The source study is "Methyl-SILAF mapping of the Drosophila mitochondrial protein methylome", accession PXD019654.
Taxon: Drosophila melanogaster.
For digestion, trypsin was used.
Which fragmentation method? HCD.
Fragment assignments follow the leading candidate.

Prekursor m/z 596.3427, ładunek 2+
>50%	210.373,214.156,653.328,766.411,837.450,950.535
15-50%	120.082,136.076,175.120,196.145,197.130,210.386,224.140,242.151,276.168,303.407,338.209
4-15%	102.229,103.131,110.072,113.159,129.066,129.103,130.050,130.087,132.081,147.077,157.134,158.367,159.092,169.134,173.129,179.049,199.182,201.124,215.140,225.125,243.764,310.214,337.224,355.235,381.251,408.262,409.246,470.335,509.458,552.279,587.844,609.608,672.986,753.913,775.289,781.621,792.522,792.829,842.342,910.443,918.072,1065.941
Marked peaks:
y(1) 175.120
y(2) 276.168
y(4) 552.279
y(5) 653.328
y(6) 766.411
y(7) 837.450
y(8) 950.535
b(2) 242.151
b(3) 355.235
b(2)-H2O 224.140
b(2)-NH3 225.125
b(3)-H2O 337.224
b(3)-NH3 338.209
b(4)-H2O 408.262
b(4)-NH3 409.246
a(2) 214.156
internal LT-H2O 197.130
internal LT 215.140
imm F 120.082
Suggested sequence: QLLALTFETR (99%)
Modifications: none | Elemental formula: C54H90N14O16 | Calculated monoisotopic mass: 1190.6659 Da | Explained intensity: 58% | Bond coverage: 7 of 9 | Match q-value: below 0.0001 | Protein: alanine transaminase (Alat, Q9VYD9) | Precursor neutral mass: 1190.671 Da | Residues the ladder does not order: Q1-L2, F7-E8